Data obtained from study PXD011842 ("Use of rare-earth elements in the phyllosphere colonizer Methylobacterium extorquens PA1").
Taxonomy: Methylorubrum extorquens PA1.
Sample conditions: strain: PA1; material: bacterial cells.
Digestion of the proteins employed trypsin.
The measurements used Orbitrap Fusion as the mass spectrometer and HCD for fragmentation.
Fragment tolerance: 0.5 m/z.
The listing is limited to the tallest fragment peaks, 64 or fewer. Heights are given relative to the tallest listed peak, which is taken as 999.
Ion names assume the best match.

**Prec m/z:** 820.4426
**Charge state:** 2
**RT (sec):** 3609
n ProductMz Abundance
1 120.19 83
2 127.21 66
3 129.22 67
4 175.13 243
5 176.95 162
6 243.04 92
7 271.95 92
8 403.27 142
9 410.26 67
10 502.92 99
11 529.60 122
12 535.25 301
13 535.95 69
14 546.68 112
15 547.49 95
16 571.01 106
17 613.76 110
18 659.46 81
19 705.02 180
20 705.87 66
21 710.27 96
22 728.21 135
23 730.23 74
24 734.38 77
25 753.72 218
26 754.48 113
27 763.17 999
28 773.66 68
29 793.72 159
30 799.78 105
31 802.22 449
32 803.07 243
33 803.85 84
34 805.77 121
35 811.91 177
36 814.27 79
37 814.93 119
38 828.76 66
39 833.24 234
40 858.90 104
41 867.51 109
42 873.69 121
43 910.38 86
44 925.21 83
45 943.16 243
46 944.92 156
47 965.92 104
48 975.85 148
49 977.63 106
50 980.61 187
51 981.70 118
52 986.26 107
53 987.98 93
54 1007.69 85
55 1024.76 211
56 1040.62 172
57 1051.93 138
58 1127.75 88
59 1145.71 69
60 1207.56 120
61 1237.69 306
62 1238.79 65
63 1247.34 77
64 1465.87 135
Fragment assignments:
ion	m/z
y1	175.13
y3	403.27
y10	1040.62
y11	1127.75
y15(2+)	763.17
b9	867.51
b10	980.61
b13	1237.69
b15	1465.87
b10+i	981.70
b13+i	1238.79
Call: DRGALSPAVIAADVER
P(correct): 0.99
Mods: none | Molecular formula: C69H118N22O24 | Error: +1.0 ppm | Bonds covered: 7 of 15 | Species: Methylorubrum extorquens | Neutral mass: 1638.871 Da